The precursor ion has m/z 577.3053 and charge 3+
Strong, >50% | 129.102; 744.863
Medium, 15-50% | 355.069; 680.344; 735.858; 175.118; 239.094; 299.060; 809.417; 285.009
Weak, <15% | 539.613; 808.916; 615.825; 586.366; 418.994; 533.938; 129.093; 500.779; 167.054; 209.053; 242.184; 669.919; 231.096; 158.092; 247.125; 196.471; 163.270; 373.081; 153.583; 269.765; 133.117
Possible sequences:
1. LKEETEREELQVAR 99%
Modifications: none | Calculated monoisotopic mass: 1728.9006 Da | Error: -3.8 ppm | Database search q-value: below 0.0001 | Precursor neutral mass: 1728.894 Da | Residues whose order the peaks leave open: T5-E6, R7-E9, L10-A13
Matched peaks: 158.092 = y(1)-NH3; 175.118 = y(1); 231.096 = internal-ET; 242.184 = b(2); 500.779 = y(8) 2+; 539.613 = y(13) 3+; 586.366 = y(5); 615.825 = y(10) 2+; 680.344 = y(11) 2+; 735.858 = y(12)-H2O 2+; 744.863 = y(12) 2+; 808.916 = y(13) 2+; 809.417 = y(13) 2+ 13C

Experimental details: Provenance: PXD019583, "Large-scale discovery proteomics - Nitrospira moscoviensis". The sample was obtained from Nitrospira moscoviensis. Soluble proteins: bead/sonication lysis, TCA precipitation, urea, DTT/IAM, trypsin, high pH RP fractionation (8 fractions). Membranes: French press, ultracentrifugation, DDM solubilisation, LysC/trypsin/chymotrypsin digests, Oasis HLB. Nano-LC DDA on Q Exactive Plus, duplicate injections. Proteins were proteolysed with trypsin.